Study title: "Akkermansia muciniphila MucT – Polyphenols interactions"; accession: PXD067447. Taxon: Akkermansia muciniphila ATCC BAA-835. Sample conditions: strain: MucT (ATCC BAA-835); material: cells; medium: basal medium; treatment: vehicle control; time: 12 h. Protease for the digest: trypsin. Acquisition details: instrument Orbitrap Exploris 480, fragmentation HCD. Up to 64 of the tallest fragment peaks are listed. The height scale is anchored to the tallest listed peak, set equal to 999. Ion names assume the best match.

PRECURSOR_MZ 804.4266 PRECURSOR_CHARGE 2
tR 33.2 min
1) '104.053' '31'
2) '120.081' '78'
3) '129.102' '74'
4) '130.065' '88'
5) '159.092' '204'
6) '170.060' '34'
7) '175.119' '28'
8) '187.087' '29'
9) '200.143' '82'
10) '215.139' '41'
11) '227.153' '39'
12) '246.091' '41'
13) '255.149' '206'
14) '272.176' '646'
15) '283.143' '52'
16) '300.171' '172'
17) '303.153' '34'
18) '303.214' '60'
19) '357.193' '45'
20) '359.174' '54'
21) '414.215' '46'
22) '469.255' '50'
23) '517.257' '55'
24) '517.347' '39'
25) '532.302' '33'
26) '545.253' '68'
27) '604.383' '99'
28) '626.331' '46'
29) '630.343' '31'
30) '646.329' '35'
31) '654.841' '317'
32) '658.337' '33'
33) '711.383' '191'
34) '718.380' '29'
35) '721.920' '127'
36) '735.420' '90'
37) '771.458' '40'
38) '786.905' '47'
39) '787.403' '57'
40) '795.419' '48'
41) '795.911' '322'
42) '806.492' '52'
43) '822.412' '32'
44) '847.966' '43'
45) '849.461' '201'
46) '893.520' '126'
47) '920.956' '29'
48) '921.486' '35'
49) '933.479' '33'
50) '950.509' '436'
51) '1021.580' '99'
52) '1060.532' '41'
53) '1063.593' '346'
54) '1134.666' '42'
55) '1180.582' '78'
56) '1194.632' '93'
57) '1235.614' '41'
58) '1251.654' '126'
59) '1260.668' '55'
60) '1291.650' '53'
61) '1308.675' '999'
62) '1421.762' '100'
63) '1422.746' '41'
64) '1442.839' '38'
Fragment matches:
* 303.214 = y2 +RK
* 517.347 = y4 +TI
* 604.383 = y5 +S
* 735.420 = y6 +M
* 849.461 = y7 +N
* 950.509 = y8 +T
* 1063.593 = y9 +L
* 532.302 = y9(2+)
* 1194.632 = y10 +M
* 1251.654 = y11 +G
* 626.331 = y11(2+)
* 1308.675 = y12 +G
* 654.841 = y12(2+)
* 1421.762 = y13 +L
* 711.383 = y13(2+)
* 300.171 = b2 +WL
* 357.193 = b3 +G
* 414.215 = b4 +G
* 545.253 = b5 +M
* 658.337 = b6 +L
* 129.102 = y1-H2O
* 933.479 = y8-NH3
* 1291.650 = y12-NH3
* 646.329 = y12-NH3(2+)
* 272.176 = a2
* 517.257 = a5
* 630.343 = a6
* 795.419 = prec-H2O(2+)
* 795.911 = prec-NH3(2+)
* 215.139 = int LT
* 246.091 = int NM
* 359.174 = int LGGM
* 104.053 = immonium M
* 159.092 = immonium W
Candidate: WLGGMLTNMSTIRK [99%]
Modifications: none; Intensity explained: 75%; Cleavages seen: 11 of 13; Protein match: Small ribosomal subunit protein uS2 (rpsB, B2UPX6); Position in protein: 96-109; Observed mass: 1606.839 Da
Likely also present: ELAEKFPSSAFALQSGGYLLRK [z=3] - b6 718.380, y7 806.492, y8 893.520, y9 1021.580, b10 1060.532, y10 1134.666